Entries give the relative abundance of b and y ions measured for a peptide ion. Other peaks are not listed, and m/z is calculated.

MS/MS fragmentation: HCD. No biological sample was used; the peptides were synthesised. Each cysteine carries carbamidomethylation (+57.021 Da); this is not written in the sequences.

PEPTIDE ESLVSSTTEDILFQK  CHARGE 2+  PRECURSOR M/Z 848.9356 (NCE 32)
```
147.113  10 <y1>
217.082  34 <b2>
275.171  14 <y2>
330.166  51 <b3>
422.240  48 <y3>
429.234  10 <b4>
516.266  5 <b5>
535.324  43 <y4>
648.408  16 <y5>
763.435  12 <y6>
892.477  13 <y7>
993.525  17 <y8>
1094.573  25 <y9>
1181.605  32 <y10>
1268.637  100 <y11>
1367.705  21 <y12>
```

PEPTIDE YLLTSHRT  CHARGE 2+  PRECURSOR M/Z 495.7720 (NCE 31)
```
120.066  5 <y1>
276.167  3 <y2>
277.155  36 <b2>
301.156  4 <y5^2>
357.698  11 <y6^2>
390.239  2 <b3>
413.226  8 <y3>
414.240  6 <y7^2>
500.258  30 <y4>
601.305  67 <y5>
714.389  100 <y6>
715.377  26 <b6>
827.473  15 <y7>
```

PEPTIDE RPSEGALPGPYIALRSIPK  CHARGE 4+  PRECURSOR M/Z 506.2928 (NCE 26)
```
244.166  9 <y2>
299.651  5 <b6^2>
356.193  5 <b7^2>
386.573  2 <y10^3>
437.931  61 <y12^3>
475.626  2 <y13^3>
527.257  5 <b5>
579.356  11 <y10^2>
598.294  63 <b6>
607.866  12 <y11^2>
656.393  100 <y12^2>
711.378  25 <b7>
712.935  2 <y13^2>
784.504  2 <y7>
```

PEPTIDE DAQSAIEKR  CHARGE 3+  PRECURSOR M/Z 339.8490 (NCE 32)
```
175.119  75 <y1>
187.071  13 <b2>
273.174  18 <y4^2>
303.214  79 <y2>
308.692  13 <y5^2>
352.208  16 <y6^2>
416.238  3 <y7^2>
432.257  100 <y3>
545.341  53 <y4>
616.378  35 <y5>
703.410  26 <y6>
```

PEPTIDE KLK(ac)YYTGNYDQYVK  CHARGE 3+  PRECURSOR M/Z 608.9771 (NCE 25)
```
147.113  39 <y1>
242.186  3 <b2>
246.181  15 <y2>
369.713  5 <b5^2>
408.200  26 <y6^2>
409.245  18 <y3>
412.292  30 <b3>
420.237  46 <b6^2>
448.747  4 <b7^2>
465.222  13 <y7^2>
493.733  7 <y8^2>
505.769  8 <b8^2>
537.303  29 <y4>
544.256  18 <y9^2>
575.355  100 <b4>
587.301  20 <b9^2>
625.788  3 <y10^2>
644.814  3 <b10^2>
652.330  93 <y5>
707.320  3 <y11^2>
708.843  5 <b11^2>
738.419  92 <b5>
790.375  9 <b12^2>
792.372  1 <y12^2>
815.393  80 <y6>
839.466  36 <b6>
839.909  2 <b13^2>
896.488  32 <b7>
929.436  41 <y7>
986.458  66 <y8>
1010.531  33 <b8>
1087.505  20 <y9>
1173.594  1 <b9>
1288.621  2 <b10>
1416.679  3 <b11>
```

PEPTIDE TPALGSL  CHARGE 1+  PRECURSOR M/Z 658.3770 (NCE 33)
```
132.102  4 <y1>
199.108  32 <b2>
219.134  8 <y2>
270.145  100 <b3>
276.155  5 <y3>
383.229  29 <b4>
389.239  7 <y4>
440.250  12 <b5>
460.277  3 <y5>
527.282  11 <b6>
557.329  17 <y6>
```

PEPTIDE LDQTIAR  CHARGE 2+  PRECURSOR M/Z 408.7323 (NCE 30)
```
175.119  24 <y1>
229.118  22 <b2>
246.156  21 <y2>
294.677  6 <y5^2>
357.177  4 <b3>
359.240  20 <y3>
458.225  2 <b4>
460.288  54 <y4>
571.309  25 <b5>
588.346  92 <y5>
703.373  100 <y6>
```

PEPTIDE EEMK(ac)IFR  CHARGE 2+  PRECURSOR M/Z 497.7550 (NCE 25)
```
175.119  22 <y1>
259.092  14 <b2>
303.192  11 <y4^2>
322.187  89 <y2>
368.712  57 <y5^2>
433.234  2 <y6^2>
435.271  100 <y3>
560.238  2 <b4>
605.377  43 <y4>
673.323  1 <b5>
736.417  40 <y5>
865.460  2 <y6>
```

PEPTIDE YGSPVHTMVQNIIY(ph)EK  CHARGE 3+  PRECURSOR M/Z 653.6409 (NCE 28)
```
147.113  16 <y1>
221.092  25 <b2>
276.155  8 <y2>
308.124  11 <b3>
373.180  2 <y5^2>
519.185  37 <y3>
550.763  15 <b10^2>
607.785  8 <b11^2>
632.269  100 <y4>
728.339  10 <y11^2>
742.352  3 <b7>
745.353  19 <y5>
826.399  22 <y13^2>
859.396  31 <y6>
869.915  14 <y14^2>
873.392  17 <b8>
898.426  35 <y15^2>
972.461  26 <b9>
1086.523  8 <y8>
1100.519  11 <b10>
1214.562  14 <b11>
1318.611  5 <y10>
```

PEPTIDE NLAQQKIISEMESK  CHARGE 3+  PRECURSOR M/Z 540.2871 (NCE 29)
```
147.113  22 <y1>
228.134  23 <b2>
234.145  22 <y2>
299.171  5 <b3>
342.195  3 <b6^2>
494.228  15 <y4>
555.289  4 <b5>
596.816  4 <y10^2>
623.271  9 <y5>
660.845  15 <y11^2>
683.383  4 <b6>
696.364  100 <y12^2>
710.303  55 <y6>
752.906  4 <y13^2>
796.468  14 <b7>
823.387  35 <y7>
936.471  15 <y8>
1064.566  9 <y9>
1192.624  3 <y10>
```

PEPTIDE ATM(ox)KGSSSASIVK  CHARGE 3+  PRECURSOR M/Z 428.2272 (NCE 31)
```
147.113  100 <y1>
173.092  37 <b2>
246.181  78 <y2>
253.126  6 <b5^2>
359.265  24 <y3>
446.297  94 <y4>
482.277  39 <y10^2>
517.334  72 <y5>
555.795  82 <y11^2>
592.276  7 <b6>
604.366  66 <y6>
606.319  64 <y12^2>
679.308  10 <b7>
691.398  36 <y7>
778.430  16 <y8>
835.452  64 <y9>
963.547  23 <y10>
```

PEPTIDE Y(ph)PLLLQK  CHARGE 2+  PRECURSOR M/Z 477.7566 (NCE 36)
```
147.113  50 <y1>
275.171  55 <y2>
341.090  71 <b2>
356.242  78 <y6^2>
388.255  85 <y3>
454.174  27 <b3>
501.340  100 <y4>
567.258  14 <b4>
614.424  79 <y5>
680.342  5 <b5>
711.476  39 <y6>
```